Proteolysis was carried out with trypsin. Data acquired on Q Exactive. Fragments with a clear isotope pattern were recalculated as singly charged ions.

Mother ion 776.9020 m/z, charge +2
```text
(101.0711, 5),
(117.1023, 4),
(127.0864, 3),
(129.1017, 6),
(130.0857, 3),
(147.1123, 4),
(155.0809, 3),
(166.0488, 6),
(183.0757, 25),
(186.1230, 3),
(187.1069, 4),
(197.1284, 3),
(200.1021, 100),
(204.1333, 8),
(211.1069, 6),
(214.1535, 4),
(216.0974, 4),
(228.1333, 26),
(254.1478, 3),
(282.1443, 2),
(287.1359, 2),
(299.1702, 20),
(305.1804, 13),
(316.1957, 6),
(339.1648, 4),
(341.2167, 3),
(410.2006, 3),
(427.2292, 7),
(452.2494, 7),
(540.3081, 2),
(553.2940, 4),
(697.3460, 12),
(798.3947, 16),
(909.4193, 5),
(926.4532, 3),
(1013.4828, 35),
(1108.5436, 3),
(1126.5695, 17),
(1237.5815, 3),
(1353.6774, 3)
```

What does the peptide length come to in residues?
15 amino acid residues.

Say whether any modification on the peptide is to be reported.
Modifications to report: none.

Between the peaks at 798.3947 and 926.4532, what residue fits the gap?
Taking the difference yields 128.0585, in agreement with glutamine (Q), residue mass 128.0586.

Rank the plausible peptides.
1. AQVQISQTGSTFTGK (confidence 0.99)

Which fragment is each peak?
200.1021 is b(2), 1013.4828 is y(10), 228.1333 is internal QV, 183.0757 is b(2)-NH3, 299.1702 is b(3), 1126.5695 is y(11), 798.3947 is y(8), 305.1804 is y(3), 697.3460 is y(7), 204.1333 is y(2), 427.2292 is b(4), 452.2494 is y(4), 129.1017 is y(1)-H2O, 101.0711 is imm. Q, 909.4193 is y(9)-NH3, 187.1069 is y(2)-NH3, 216.0974 is internal SQ, 147.1123 is y(1), 553.2940 is y(5), 926.4532 is y(9), 341.2167 is internal VQI, 130.0857 is y(1)-NH3, 186.1230 is y(2)-H2O, 410.2006 is b(4)-NH3, 282.1443 is b(3)-NH3, 287.1359 is internal QTG, 540.3081 is b(5)

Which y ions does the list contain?
y1, y2, y3, y4, y5, y7, y8, y9, y10 and y11.

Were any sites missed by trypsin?
Missed sites: 0.